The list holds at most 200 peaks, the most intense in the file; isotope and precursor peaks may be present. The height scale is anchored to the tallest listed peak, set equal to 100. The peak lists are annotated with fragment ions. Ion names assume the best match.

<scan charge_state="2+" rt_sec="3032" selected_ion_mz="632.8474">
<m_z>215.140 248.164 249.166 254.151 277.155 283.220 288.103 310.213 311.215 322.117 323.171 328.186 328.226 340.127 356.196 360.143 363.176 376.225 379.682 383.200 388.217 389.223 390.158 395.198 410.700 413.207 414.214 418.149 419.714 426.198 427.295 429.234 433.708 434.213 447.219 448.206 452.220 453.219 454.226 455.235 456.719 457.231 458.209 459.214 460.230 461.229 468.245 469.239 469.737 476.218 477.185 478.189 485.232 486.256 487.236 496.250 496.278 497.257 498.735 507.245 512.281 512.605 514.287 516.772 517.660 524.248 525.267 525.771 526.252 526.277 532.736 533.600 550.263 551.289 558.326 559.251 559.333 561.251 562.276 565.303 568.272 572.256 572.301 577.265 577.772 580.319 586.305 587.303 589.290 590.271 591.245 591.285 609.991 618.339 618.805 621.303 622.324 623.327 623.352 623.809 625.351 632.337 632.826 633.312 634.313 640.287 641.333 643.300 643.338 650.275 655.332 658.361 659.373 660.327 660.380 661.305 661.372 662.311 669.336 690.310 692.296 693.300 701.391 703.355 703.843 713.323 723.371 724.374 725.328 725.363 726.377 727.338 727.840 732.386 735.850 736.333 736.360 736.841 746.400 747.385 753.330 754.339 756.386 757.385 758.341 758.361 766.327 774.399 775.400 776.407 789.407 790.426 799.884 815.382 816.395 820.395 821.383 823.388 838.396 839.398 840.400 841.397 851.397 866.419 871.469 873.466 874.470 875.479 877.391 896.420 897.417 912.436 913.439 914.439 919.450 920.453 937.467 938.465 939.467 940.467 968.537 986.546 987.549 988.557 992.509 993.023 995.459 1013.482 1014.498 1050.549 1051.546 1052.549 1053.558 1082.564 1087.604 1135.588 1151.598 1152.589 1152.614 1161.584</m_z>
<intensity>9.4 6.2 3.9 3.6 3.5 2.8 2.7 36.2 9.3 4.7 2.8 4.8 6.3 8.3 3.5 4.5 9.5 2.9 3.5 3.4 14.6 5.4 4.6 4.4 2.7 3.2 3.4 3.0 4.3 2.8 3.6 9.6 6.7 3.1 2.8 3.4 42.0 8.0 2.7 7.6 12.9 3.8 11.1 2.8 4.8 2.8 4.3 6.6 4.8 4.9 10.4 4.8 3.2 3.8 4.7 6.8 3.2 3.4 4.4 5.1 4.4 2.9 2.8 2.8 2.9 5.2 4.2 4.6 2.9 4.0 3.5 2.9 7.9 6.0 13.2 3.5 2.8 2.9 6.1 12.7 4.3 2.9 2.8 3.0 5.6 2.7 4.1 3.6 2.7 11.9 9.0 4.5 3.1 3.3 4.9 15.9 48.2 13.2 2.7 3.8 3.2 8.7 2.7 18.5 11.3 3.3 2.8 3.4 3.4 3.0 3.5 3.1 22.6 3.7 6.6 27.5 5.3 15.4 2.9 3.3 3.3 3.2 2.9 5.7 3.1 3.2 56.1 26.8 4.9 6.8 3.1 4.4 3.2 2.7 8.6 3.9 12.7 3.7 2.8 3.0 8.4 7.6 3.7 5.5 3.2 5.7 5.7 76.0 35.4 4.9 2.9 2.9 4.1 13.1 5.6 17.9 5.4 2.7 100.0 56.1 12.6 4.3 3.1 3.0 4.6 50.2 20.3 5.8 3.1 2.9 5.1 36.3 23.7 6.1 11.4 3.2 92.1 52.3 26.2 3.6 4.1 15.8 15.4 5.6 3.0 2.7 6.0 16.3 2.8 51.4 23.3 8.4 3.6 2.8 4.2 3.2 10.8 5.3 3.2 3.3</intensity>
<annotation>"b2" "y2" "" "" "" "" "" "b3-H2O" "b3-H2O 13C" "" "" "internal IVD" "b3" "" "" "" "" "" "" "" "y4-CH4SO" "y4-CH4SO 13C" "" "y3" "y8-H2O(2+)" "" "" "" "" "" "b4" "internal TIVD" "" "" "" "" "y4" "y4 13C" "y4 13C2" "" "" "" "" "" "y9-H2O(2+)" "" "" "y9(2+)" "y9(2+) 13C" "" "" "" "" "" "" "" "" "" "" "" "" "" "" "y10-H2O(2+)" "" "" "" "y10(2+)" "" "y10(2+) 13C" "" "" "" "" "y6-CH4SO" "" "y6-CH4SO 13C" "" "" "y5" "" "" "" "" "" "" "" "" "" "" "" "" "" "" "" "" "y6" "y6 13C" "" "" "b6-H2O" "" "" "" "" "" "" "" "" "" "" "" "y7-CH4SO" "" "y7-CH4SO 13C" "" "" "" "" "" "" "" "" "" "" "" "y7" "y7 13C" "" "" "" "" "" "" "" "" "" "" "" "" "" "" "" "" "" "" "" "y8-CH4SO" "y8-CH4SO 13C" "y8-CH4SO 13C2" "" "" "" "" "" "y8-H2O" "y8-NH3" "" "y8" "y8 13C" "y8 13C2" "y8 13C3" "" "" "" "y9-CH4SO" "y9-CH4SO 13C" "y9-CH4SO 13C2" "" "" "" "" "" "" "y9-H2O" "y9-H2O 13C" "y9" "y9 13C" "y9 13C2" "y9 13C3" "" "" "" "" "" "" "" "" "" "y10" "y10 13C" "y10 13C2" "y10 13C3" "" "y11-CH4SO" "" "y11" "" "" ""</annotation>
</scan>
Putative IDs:
#1 LTIVDTGIGM(ox)TK: about even
#2 LTLVDTGIGM(ox)TK: about even
The sequence fits with Ile and with Leu.
Observed mass: 1263.680 Da

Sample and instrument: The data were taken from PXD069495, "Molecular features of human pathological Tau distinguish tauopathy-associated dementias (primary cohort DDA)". The sample is from Homo sapiens. Sample details: material: cerebral cortex; clinical group: Alzheimer disease; extract: sarkosyl-insoluble fraction. The digest was prepared with trypsin. Measured on timsTOF Pro.